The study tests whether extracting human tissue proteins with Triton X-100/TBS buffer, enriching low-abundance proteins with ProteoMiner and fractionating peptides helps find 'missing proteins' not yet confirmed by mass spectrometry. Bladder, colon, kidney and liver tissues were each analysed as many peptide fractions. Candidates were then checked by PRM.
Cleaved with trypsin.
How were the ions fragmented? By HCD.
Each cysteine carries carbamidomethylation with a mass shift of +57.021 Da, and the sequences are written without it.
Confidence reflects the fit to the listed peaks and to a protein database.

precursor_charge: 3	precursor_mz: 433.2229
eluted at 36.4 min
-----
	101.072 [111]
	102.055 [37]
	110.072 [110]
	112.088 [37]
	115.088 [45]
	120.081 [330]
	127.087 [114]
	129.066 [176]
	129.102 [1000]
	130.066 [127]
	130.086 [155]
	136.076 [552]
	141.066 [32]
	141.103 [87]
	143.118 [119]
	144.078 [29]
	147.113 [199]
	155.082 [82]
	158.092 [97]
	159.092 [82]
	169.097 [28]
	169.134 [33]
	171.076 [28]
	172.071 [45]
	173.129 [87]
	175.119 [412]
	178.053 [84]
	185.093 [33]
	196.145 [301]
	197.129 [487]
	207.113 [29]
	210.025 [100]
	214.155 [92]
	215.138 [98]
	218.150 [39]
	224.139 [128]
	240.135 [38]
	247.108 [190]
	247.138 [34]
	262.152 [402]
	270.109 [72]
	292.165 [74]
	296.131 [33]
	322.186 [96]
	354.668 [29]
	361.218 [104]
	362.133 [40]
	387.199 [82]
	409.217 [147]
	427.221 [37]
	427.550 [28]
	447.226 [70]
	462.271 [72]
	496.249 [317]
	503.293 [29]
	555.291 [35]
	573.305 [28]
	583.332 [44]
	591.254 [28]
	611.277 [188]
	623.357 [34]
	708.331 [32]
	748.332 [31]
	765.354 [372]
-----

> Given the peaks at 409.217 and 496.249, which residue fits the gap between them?
The difference is 87.032, which corresponds to serine (S), residue mass 87.032.

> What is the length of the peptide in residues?
It contains 11 residues.

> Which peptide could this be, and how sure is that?
QIYKGPDSSFR
Est. probability: 0.99
Competing matches: nothing close

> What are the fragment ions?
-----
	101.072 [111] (a1)
	102.055 [37] (unassigned)
	110.072 [110] (unassigned)
	112.088 [37] (immonium R-NH3)
	115.088 [45] (unassigned)
	120.081 [330] (immonium F)
	127.087 [114] (unassigned)
	129.066 [176] (unassigned)
	129.102 [1000] (unassigned)
	130.066 [127] (unassigned)
	130.086 [155] (unassigned)
	136.076 [552] (immonium Y)
	141.066 [32] (unassigned)
	141.103 [87] (unassigned)
	143.118 [119] (unassigned)
	144.078 [29] (unassigned)
	147.113 [199] (unassigned)
	155.082 [82] (unassigned)
	158.092 [97] (y1-NH3)
	159.092 [82] (unassigned)
	169.097 [28] (unassigned)
	169.134 [33] (unassigned)
	171.076 [28] (unassigned)
	172.071 [45] (unassigned)
	173.129 [87] (unassigned)
	175.119 [412] (y1)
	178.053 [84] (unassigned)
	185.093 [33] (unassigned)
	196.145 [301] (unassigned)
	197.129 [487] (unassigned)
	207.113 [29] (unassigned)
	210.025 [100] (unassigned)
	214.155 [92] (a2)
	215.138 [98] (unassigned)
	218.150 [39] (unassigned)
	224.139 [128] (b2-H2O)
	240.135 [38] (unassigned)
	247.108 [190] (unassigned)
	247.138 [34] (unassigned)
	262.152 [402] (unassigned)
	270.109 [72] (int(GPD))
	292.165 [74] (unassigned)
	296.131 [33] (unassigned)
	322.186 [96] (y2)
	354.668 [29] (y6++)
	361.218 [104] (unassigned)
	362.133 [40] (unassigned)
	387.199 [82] (b3-H2O)
	409.217 [147] (y3)
	427.221 [37] (p-H2O+++)
	427.550 [28] (p-NH3+++)
	447.226 [70] (y8++)
	462.271 [72] (int(IYKG))
	496.249 [317] (y4)
	503.293 [29] (unassigned)
	555.291 [35] (unassigned)
	573.305 [28] (b5-NH3)
	583.332 [44] (unassigned)
	591.254 [28] (unassigned)
	611.277 [188] (y5)
	623.357 [34] (unassigned)
	708.331 [32] (y6)
	748.332 [31] (y7-NH3)
	765.354 [372] (y7)
-----

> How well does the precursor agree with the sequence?
With a calculated m/z of 433.2227, the error comes to +0.5 ppm.